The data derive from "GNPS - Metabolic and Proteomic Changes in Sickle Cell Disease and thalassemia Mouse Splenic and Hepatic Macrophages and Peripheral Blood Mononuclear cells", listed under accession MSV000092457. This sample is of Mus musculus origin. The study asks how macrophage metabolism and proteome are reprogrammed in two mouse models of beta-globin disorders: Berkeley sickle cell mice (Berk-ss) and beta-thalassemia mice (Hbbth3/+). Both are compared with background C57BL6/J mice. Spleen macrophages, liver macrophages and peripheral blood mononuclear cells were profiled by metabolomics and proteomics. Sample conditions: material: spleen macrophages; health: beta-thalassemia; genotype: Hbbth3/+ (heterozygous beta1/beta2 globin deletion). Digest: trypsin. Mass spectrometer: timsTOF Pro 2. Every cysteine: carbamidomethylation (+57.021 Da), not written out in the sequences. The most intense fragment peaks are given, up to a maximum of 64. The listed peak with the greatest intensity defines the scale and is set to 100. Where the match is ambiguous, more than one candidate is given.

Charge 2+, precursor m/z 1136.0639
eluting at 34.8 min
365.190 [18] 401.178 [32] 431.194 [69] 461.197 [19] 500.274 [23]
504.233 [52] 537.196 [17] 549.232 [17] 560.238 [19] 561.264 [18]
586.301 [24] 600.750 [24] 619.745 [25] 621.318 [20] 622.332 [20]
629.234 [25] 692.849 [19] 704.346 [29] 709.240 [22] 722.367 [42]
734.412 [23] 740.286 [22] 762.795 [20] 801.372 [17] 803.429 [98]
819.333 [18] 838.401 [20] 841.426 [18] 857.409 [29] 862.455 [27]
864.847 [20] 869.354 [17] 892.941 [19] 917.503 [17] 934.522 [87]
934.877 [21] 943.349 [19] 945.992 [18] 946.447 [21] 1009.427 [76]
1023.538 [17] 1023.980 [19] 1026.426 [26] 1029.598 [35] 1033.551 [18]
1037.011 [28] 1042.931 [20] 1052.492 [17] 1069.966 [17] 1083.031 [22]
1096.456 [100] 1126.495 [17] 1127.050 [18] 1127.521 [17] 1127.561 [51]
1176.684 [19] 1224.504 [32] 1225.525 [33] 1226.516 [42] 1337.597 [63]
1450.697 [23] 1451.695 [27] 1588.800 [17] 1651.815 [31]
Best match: SIYVSATVILQSGSDM(+15.99)VEAER (prob. 0.90)
PTMs: oxidation on M16 | Formula: C96H159N25O36S | Theoretical neutral mass: 2270.1100 Da | Mass error: +1.4 ppm | Intensity explained: 42% | Cleavages seen: 8 of 20 | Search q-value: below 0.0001 | From protein: Complement C3 (C3, Q2UVX4) | Residues: 322-342 | Organism: Bos taurus | Measured neutral mass: 2270.113 Da | Residues the ladder does not order: S1-A6, G13-V17, E18-R21
Ions assigned:
1096.456  y10
803.429  b8-H2O
934.522  b9
1009.427  y9
1337.597  y12
504.233  y4
1127.561  p-NH3²⁺
722.367  b7
1029.598  b10-H2O
1224.504  y11
1651.815  b16-NH3
1451.695  y13 isotope
1450.697  y13
621.318  b6
1127.050  p-H2O²⁺
801.372  y7-CH4SO